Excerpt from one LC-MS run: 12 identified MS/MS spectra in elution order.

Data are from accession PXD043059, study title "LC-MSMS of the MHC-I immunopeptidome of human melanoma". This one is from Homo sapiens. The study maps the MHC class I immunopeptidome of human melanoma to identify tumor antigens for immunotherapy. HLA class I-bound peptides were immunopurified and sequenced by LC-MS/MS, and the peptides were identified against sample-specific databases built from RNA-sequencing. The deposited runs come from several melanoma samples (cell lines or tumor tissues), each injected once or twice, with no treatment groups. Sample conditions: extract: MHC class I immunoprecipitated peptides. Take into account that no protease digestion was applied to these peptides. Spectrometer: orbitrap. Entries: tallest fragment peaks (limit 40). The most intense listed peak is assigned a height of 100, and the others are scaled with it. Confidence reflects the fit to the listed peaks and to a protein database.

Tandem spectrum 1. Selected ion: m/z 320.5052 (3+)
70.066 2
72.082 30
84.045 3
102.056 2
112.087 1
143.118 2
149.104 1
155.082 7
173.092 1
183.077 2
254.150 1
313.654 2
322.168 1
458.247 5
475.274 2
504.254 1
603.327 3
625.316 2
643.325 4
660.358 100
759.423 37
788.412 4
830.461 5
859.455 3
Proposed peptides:
1. EAVGQSRGR [high]
Precursor error: -0.7 ppm
Protein match: Tyrosine-protein kinase BAZ1B (BAZ1B, Q9UIG0)
Ions assigned:
475.274  y(4)
603.327  y(5)
660.358  y(6)
759.423  y(7)
830.461  y(8)
458.247  y(4)-NH3
643.325  y(6)-NH3
322.168  y(6)-NH3^2+
183.077  b(2)-H2O
102.056  a(1)
173.092  a(2)
72.082  Imm-V
84.045  Imm-E-H2O
112.087  Imm-R-NH3

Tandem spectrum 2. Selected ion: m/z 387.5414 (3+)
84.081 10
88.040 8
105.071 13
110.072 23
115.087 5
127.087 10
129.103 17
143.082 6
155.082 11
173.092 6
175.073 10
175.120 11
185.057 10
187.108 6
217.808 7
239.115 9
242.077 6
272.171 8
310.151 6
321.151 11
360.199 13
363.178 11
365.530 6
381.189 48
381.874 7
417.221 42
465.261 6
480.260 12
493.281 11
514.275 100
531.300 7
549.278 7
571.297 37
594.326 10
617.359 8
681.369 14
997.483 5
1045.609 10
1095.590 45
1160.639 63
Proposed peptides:
1. HTAAVSTAM(ox)KK [high]
Precursor error: +0.4 ppm
Protein match: Adenine DNA glycosylase (MUTYH, Q9UIF7)
Ions assigned:
493.281  y(4)
594.326  y(5)
681.369  y(6)
239.115  b(2)
310.151  b(3)
381.189  b(4)
480.260  b(5)
129.103  y(1)-H2O
617.359  y(6)-CH4SO
363.178  b(4)-H2O
549.278  b(6)-H2O
997.483  b(10)-NH3
84.081  Imm-K-NH3
110.072  Imm-H
Probable co-eluting peptide: DSGPGGAGR, charge 2, m/z 387.18; its peaks: y(1) 175.120, y(4) 360.199, y(5) 417.221, y(6) 514.275, y(7) 571.297

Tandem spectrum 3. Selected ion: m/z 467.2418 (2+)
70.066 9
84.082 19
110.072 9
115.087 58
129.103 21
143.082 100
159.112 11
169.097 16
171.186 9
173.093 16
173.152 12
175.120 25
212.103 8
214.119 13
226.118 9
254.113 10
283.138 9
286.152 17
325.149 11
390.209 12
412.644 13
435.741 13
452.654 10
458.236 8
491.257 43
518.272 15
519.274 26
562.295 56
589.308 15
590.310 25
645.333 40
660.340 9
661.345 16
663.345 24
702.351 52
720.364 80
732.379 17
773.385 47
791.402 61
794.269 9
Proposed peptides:
1. AAAGTATSQR [high]
Precursor error: +1.6 ppm
Protein match: Protein SGT1 homolog (SUGT1, Q9Y2Z0)
Ions assigned:
175.120  y(1)
390.209  y(3)
491.257  y(4)
562.295  y(5)
663.345  y(6)
720.364  y(7)
791.402  y(8)
143.082  b(2)
214.119  b(3)
286.152  y(2)-NH3
645.333  y(6)-H2O
702.351  y(7)-H2O
773.385  y(8)-H2O
115.087  a(2)
458.236  parent-H2O^2+
173.093  internal TA

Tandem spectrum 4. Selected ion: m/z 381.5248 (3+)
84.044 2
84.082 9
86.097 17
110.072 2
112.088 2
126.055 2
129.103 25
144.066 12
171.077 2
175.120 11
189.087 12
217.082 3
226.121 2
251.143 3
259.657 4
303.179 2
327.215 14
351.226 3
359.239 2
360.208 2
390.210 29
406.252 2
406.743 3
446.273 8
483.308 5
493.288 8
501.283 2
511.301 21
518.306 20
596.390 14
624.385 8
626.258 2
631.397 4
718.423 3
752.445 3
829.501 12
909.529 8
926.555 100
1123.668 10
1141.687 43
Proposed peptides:
1. STHANDASALR [fairly high]
Precursor error: +4.3 ppm
Protein match: Exportin-2 (CSE1L, P55060)
Ions assigned:
175.120  y(1)
359.239  y(3)
446.273  y(4)
189.087  b(2)
626.258  b(6)
171.077  b(2)-H2O
86.097  Imm-L/I
110.072  Imm-H
112.088  Imm-R-NH3
Probable co-eluting peptide: RVAPSLKSQR, charge 3, m/z 381.23; its peaks: y(2) 303.179, b(3) 327.215, y(3) 390.210, b(5) 511.301, y(4) 518.306, b(6) 624.385, y(6) 718.423

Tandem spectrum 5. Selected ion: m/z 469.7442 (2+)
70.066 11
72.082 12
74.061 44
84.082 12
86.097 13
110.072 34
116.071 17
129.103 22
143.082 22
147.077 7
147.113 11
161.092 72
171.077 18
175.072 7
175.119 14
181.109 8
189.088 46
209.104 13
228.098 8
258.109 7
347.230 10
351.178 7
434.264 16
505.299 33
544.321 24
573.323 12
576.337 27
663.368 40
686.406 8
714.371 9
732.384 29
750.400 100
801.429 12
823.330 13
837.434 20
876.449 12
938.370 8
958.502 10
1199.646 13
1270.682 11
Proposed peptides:
1. TSSSAASSLK [high]
Precursor error: +2.3 ppm
Ions assigned:
147.113  y(1)
347.230  y(3)
434.264  y(4)
505.299  y(5)
576.337  y(6)
663.368  y(7)
750.400  y(8)
837.434  y(9)
189.088  b(2)
129.103  y(1)-H2O
732.384  y(8)-H2O
171.077  b(2)-H2O
258.109  b(3)-H2O
74.061  a(1)
161.092  a(2)
143.082  internal AA
147.077  internal SS-CO
175.072  internal SS
84.082  Imm-K-NH3
86.097  Imm-L/I

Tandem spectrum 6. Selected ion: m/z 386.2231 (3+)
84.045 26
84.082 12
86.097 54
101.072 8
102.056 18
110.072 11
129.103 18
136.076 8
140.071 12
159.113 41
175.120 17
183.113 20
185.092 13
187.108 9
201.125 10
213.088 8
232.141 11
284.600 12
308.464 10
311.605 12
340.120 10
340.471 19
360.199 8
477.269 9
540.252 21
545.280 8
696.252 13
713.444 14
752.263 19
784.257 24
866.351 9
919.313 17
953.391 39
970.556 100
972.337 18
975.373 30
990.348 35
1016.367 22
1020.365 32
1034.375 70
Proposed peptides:
1. SVARVVGQQGR [high]
Precursor error: +0.2 ppm
Protein match: Tripeptidyl-peptidase 1 (TPP1, O14773)
Ions assigned:
175.120  y(1)
232.141  y(2)
360.199  y(3)
545.280  y(5)
970.556  y(9)
187.108  b(2)
477.269  y(9)-NH3^2+
159.113  a(2)
84.045  Imm-Q-NH3
101.072  Imm-Q

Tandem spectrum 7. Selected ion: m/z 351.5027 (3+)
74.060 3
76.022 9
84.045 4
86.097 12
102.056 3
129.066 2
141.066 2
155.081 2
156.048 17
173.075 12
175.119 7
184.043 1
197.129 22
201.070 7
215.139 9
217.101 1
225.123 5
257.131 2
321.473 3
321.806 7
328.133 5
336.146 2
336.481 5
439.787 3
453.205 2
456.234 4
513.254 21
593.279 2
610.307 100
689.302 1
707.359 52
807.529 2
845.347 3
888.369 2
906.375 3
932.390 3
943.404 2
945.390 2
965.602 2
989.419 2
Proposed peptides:
1. ELCPPGGSHR [high]
Precursor error: -0.6 ppm
Protein match: Melanophilin (MLPH, Q9BV36)
Ions assigned:
175.119  y(1)
456.234  y(4)
513.254  y(5)
257.131  y(5)^2+
610.307  y(6)
707.359  y(7)
593.279  y(6)-NH3
225.123  b(2)-H2O
328.133  b(3)-H2O
102.056  a(1)
215.139  a(2)
155.081  internal PG
173.075  internal CP-CO
201.070  internal CP
217.101  internal LC
84.045  Imm-E-H2O
86.097  Imm-L/I

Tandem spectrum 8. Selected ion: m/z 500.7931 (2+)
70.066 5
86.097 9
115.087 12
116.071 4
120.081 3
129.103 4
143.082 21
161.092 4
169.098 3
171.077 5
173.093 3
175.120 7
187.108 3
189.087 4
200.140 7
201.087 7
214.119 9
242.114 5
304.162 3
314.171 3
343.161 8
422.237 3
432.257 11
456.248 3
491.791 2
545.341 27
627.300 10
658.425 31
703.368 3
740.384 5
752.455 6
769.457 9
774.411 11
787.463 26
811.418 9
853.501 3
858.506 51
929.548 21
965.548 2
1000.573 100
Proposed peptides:
1. AAAEILKER [high]
Precursor error: +0.4 ppm
Protein match: Phosphoribosyl pyrophosphate synthase-associated protein 1 (PRPSAP1, Q14558)
Ions assigned:
175.120  y(1)
304.162  y(2)
432.257  y(3)
545.341  y(4)
658.425  y(5)
787.463  y(6)
858.506  y(7)
929.548  y(8)
143.082  b(2)
214.119  b(3)
343.161  b(4)
456.248  b(5)
769.457  y(6)-H2O
115.087  a(2)
491.791  parent-H2O^2+
173.093  internal AE-CO
201.087  internal AE
314.171  internal AEI
86.097  Imm-L/I

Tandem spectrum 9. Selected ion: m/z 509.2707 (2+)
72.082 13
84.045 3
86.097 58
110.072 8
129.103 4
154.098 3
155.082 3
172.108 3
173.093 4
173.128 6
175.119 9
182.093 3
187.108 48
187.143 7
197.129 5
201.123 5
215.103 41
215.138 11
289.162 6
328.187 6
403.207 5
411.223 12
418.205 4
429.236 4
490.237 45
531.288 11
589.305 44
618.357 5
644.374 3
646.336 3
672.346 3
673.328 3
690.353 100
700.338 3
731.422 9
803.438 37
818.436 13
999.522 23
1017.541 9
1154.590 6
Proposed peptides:
1. DVITVSNGGR [high]
Precursor error: +1.7 ppm
Protein match: ER membrane protein complex subunit 1 (EMC1, Q8N766)
Ions assigned:
175.119  y(1)
289.162  y(3)
403.207  y(4)
490.237  y(5)
589.305  y(6)
690.353  y(7)
803.438  y(8)
215.103  b(2)
328.187  b(3)
429.236  b(4)
672.346  y(7)-H2O
673.328  y(7)-NH3
411.223  b(4)-H2O
187.108  a(2)
173.128  internal TV-CO
187.143  internal IT-CO
197.129  internal IT-H2O
201.123  internal TV
215.138  internal IT
72.082  Imm-V
86.097  Imm-L/I

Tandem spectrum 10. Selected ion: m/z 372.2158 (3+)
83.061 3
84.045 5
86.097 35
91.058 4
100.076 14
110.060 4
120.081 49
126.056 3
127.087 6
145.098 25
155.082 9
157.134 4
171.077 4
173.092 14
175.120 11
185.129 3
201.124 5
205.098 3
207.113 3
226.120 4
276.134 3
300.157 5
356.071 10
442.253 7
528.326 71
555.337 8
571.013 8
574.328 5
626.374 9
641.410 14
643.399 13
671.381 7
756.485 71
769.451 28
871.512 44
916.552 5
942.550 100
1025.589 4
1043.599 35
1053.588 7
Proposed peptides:
1. ATADLALGRAR [high]
Precursor error: +0.1 ppm
Protein match: Laminin subunit beta-2 (LAMB2, P55268)
Ions assigned:
175.120  y(1)
643.399  y(6)
756.485  y(7)
871.512  y(8)
942.550  y(9)
1043.599  y(10)
173.092  b(2)
442.253  y(4)-NH3
555.337  y(5)-NH3
626.374  y(6)-NH3
1025.589  y(10)-H2O
155.082  b(2)-H2O
226.120  b(3)-H2O
145.098  a(2)
157.134  internal LA-CO
185.129  internal LA
300.157  internal ADL
86.097  Imm-L/I

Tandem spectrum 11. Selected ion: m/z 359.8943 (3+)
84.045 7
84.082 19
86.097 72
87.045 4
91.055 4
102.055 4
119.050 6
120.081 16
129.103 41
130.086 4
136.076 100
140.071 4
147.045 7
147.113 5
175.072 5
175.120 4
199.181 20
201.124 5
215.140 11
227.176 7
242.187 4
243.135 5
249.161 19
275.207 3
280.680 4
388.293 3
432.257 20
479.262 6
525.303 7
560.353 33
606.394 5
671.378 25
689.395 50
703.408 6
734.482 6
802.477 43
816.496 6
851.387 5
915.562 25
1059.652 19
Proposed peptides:
1. ETIKAFLKK [high]
Precursor error: +1.6 ppm
Protein match: Dystonin (DST, Q03001)
Ions assigned:
147.113  y(1)
275.207  y(2)
388.293  y(3)
606.394  y(5)
734.482  y(6)
129.103  y(1)-H2O
130.086  y(1)-NH3
525.303  b(5)-H2O
102.055  a(1)
84.045  Imm-E-H2O
84.082  Imm-K-NH3
86.097  Imm-L/I
120.081  Imm-F

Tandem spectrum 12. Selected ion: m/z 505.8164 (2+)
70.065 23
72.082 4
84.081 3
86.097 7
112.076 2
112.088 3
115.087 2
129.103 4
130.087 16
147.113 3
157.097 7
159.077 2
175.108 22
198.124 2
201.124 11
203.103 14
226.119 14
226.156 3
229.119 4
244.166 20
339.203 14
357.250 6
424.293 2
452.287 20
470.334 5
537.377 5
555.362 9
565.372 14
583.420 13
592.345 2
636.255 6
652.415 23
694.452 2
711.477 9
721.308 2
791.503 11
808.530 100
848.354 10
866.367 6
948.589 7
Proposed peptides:
1. TTPQIILPK [high]
Precursor error: +1.1 ppm
Protein match: Myotubularin-related protein 13 (SBF2, Q86WG5)
Ions assigned:
147.113  y(1)
244.166  y(2)
357.250  y(3)
470.334  y(4)
583.420  y(5)
711.477  y(6)
808.530  y(7)
203.103  b(2)
129.103  y(1)-H2O
130.087  y(1)-NH3
226.156  y(2)-H2O
694.452  y(6)-NH3
791.503  y(7)-NH3
175.108  a(2)
198.124  internal PQ-CO
226.119  internal PQ
339.203  internal PQI
452.287  internal PQII
565.372  internal PQIIL
70.065  Imm-P
84.081  Imm-K-NH3
86.097  Imm-L/I